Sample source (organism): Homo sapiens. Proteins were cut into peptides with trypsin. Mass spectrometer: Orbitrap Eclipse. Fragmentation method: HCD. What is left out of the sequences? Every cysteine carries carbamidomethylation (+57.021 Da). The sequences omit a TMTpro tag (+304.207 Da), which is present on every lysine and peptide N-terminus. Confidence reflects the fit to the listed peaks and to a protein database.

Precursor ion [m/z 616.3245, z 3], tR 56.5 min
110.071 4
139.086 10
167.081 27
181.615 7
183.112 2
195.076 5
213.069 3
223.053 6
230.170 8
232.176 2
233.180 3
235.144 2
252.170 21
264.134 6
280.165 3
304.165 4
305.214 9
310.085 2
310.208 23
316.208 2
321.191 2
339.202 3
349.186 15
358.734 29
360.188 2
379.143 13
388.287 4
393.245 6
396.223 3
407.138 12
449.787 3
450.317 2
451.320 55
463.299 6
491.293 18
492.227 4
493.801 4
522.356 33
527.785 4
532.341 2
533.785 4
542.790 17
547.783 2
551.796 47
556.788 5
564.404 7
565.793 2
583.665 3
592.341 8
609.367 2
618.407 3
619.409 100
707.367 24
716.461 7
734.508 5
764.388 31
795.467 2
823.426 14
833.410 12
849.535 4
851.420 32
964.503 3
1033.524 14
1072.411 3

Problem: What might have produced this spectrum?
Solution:
* WTDGSLS(+79.97)PPAK (prob. 0.99)

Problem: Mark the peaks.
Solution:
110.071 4 unknown
139.086 10 unknown
167.081 27 unknown
181.615 7 unknown
183.112 2 unknown
195.076 5 unknown
213.069 3 unknown
223.053 6 unknown
230.170 8 unknown
232.176 2 unknown
233.180 3 unknown
235.144 2 unknown
252.170 21 unknown
264.134 6 unknown
280.165 3 unknown
304.165 4 unknown
305.214 9 whole tag
310.085 2 unknown
310.208 23 y3++
316.208 2 unknown
321.191 2 unknown
339.202 3 unknown
349.186 15 unknown
358.734 29 y4++
360.188 2 unknown
379.143 13 unknown
388.287 4 unknown
393.245 6 y5-H3PO4++
396.223 3 unknown
407.138 12 unknown
449.787 3 y6-H3PO4++
450.317 2 unknown
451.320 55 y1
463.299 6 a1
491.293 18 b1
492.227 4 unknown
493.801 4 unknown
522.356 33 y2
527.785 4 unknown
532.341 2 unknown
533.785 4 unknown
542.790 17 unknown
547.783 2 unknown
551.796 47 unknown
556.788 5 unknown
564.404 7 unknown
565.793 2 unknown
583.665 3 precursor-H3PO4+++
592.341 8 b2
609.367 2 unknown
618.407 3 unknown
619.409 100 y3
707.367 24 b3
716.461 7 y4
734.508 5 unknown
764.388 31 b4
795.467 2 unknown
823.426 14 a5
833.410 12 b5-H2O
849.535 4 unknown
851.420 32 b5
964.503 3 b6
1033.524 14 b7-H3PO4
1072.411 3 unknown

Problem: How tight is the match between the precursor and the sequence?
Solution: The expected m/z is 616.3247, making the error -0.3 ppm.

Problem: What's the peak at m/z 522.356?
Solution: The signal at m/z 522.356 is annotated y2: the last 2 residues (AK), charge 1+.

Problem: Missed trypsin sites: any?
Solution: No, none.